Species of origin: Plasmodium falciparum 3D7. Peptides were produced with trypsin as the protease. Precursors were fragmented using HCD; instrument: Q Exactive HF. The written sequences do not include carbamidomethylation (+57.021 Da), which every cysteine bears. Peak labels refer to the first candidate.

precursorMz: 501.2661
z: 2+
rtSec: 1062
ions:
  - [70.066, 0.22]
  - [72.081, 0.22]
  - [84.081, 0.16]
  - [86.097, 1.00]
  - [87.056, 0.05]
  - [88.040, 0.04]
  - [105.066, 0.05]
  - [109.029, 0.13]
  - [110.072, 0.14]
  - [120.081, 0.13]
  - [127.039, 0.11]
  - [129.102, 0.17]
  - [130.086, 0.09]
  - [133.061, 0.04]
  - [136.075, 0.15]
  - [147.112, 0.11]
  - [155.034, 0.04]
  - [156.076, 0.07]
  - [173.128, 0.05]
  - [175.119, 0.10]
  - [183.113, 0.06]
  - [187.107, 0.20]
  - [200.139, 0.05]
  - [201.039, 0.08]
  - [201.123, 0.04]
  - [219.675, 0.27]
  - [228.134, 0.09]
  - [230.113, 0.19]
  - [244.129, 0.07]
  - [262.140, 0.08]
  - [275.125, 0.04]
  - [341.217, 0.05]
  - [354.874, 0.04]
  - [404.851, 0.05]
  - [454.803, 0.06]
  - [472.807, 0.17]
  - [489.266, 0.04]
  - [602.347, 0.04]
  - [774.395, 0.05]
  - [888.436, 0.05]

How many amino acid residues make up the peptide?
Number of residues: 9.

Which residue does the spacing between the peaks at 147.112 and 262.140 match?
The observed gap, 115.028, agrees with the residue mass of aspartate (D), 115.027.

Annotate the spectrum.
y1 at 147.112, y2 at 262.140, y4 at 489.266, y5 at 602.347, y7 at 774.395, y8 at 888.436, b2 at 228.134, y1-H2O at 129.102, y1-NH3 at 130.086, y2-H2O at 244.129, a2 at 200.139, int(INI) at 341.217, imm(K-NH3) at 84.081, imm(L/I) at 86.097, imm(N) at 87.056, imm(D) at 88.040

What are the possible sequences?
INGDINIDK
Match confidence: very strong, 99%

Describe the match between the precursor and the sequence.
theoretical_mz=501.2667; error=-1.3 ppm.

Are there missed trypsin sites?
It has none.

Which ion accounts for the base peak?
At m/z 86.097 the ion is imm(L/I), which denotes the immonium ion of leucine or isoleucine.

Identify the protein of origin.
Uncharacterized protein (PF3D7_0704300, A0A143ZVW7), residues 1700 to 1708.